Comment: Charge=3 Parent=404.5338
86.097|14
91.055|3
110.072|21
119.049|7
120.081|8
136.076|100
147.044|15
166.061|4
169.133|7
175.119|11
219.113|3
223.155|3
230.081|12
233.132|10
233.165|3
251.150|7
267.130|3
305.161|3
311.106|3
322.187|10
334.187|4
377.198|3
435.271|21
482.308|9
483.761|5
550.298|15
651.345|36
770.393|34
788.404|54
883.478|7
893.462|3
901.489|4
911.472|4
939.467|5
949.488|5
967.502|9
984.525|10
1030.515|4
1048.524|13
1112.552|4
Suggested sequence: YM(ox)IHTDLFR
How sure: 0.99
Alternatives: none
Formula: C55H82N14O15S; Monoisotopic mass: 1210.5805 Da; Matched intensity: 76%; Bond coverage: 8 of 8; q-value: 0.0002; Species: Nitrososphaera viennensis
Peak identities: 86.10 [immonium L/I] | 110.07 [immonium H] | 120.08 [immonium F] | 136.08 [immonium Y] | 175.12 [y1] | 223.16 [int IH-CO] | 251.15 [int IH] | 305.16 [y2-NH3] | 311.11 [b2] | 322.19 [y2] | 435.27 [y3] | 550.30 [y4] | 651.35 [y5] | 770.39 [y6-H2O] | 788.40 [y6] | 883.48 [y7-H2O] | 901.49 [y7] | 984.53 [y8-CH4SO] | 1030.52 [y8-H2O] | 1048.52 [y8]

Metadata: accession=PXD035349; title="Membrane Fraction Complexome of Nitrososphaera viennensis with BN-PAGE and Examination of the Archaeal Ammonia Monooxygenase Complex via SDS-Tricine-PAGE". This sample is of Nitrososphaera viennensis EN76 origin. The sample: strain: EN76; material: membrane fraction; medium: freshwater medium with ammonium chloride and pyruvate; setting: continuous bioreactor culture; extract: n-dodecyl-beta-D-maltoside solubilised membrane proteins, gel bands. The digestion used trypsin. Tandem mass spectra were obtained on Q Exactive HF. Fragments with a clear isotope pattern were recalculated as singly charged ions.